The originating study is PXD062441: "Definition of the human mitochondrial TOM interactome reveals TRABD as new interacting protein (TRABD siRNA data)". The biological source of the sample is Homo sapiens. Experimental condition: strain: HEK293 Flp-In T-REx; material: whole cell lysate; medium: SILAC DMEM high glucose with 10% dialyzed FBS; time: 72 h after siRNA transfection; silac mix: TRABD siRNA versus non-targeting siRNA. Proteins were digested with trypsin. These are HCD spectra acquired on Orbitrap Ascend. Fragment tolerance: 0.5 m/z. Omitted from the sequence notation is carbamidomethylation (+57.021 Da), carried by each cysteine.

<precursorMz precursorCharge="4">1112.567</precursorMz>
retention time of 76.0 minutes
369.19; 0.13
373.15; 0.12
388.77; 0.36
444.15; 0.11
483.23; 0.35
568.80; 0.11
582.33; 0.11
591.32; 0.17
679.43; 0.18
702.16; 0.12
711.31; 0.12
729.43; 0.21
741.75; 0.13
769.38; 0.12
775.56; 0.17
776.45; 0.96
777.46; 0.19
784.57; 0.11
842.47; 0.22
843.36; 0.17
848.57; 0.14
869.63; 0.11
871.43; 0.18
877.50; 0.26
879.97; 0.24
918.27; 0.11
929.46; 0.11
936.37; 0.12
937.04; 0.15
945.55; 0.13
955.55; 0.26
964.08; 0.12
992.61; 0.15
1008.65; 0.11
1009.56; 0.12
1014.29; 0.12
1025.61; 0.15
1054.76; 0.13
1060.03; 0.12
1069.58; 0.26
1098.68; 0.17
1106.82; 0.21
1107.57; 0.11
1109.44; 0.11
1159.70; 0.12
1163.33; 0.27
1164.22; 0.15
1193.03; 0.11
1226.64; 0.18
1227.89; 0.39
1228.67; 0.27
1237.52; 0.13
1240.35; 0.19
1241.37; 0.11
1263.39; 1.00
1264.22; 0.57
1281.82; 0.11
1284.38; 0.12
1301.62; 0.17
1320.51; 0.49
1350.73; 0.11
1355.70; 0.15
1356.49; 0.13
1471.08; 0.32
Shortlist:
#1 THLYTLILNPDNSFEILVDQSVVNSGNLLNDMTPPVNPSR(+10.01) 99%
Theoretical neutral mass: 4446.2405 Da | Explained intensity: 32% | Cleavages seen: 15 of 39 | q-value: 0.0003 | Taxon: Homo sapiens | Measured neutral mass: 4446.239 Da | Order not shown by the fragments: T1-L6, P10-D11, N12-E15, I16-L28, N30-D31, P38-R40
Assignments:
369.19; 0.13 (y3)
373.15; 0.12 (unassigned)
388.77; 0.36 (y7++)
444.15; 0.11 (unassigned)
483.23; 0.35 (y4)
568.80; 0.11 (unassigned)
582.33; 0.11 (y5)
591.32; 0.17 (unassigned)
679.43; 0.18 (y6)
702.16; 0.12 (unassigned)
711.31; 0.12 (unassigned)
729.43; 0.21 (b6)
741.75; 0.13 (unassigned)
769.38; 0.12 (unassigned)
775.56; 0.17 (unassigned)
776.45; 0.96 (y7)
777.46; 0.19 (y7 13C)
784.57; 0.11 (unassigned)
842.47; 0.22 (b7)
843.36; 0.17 (unassigned)
848.57; 0.14 (unassigned)
869.63; 0.11 (unassigned)
871.43; 0.18 (unassigned)
877.50; 0.26 (y8)
879.97; 0.24 (b15++)
918.27; 0.11 (unassigned)
929.46; 0.11 (unassigned)
936.37; 0.12 (unassigned)
937.04; 0.15 (unassigned)
945.55; 0.13 (unassigned)
955.55; 0.26 (b8)
964.08; 0.12 (unassigned)
992.61; 0.15 (unassigned)
1008.65; 0.11 (y9)
1009.56; 0.12 (unassigned)
1014.29; 0.12 (unassigned)
1025.61; 0.15 (unassigned)
1054.76; 0.13 (unassigned)
1060.03; 0.12 (unassigned)
1069.58; 0.26 (b9)
1098.68; 0.17 (unassigned)
1106.82; 0.21 (unassigned)
1107.57; 0.11 (unassigned)
1109.44; 0.11 (unassigned)
1159.70; 0.12 (unassigned)
1163.33; 0.27 (unassigned)
1164.22; 0.15 (unassigned)
1193.03; 0.11 (unassigned)
1226.64; 0.18 (unassigned)
1227.89; 0.39 (unassigned)
1228.67; 0.27 (unassigned)
1237.52; 0.13 (y11)
1240.35; 0.19 (unassigned)
1241.37; 0.11 (unassigned)
1263.39; 1.00 (unassigned)
1264.22; 0.57 (unassigned)
1281.82; 0.11 (b11)
1284.38; 0.12 (unassigned)
1301.62; 0.17 (unassigned)
1320.51; 0.49 (unassigned)
1350.73; 0.11 (y12)
1355.70; 0.15 (unassigned)
1356.49; 0.13 (unassigned)
1471.08; 0.32 (unassigned)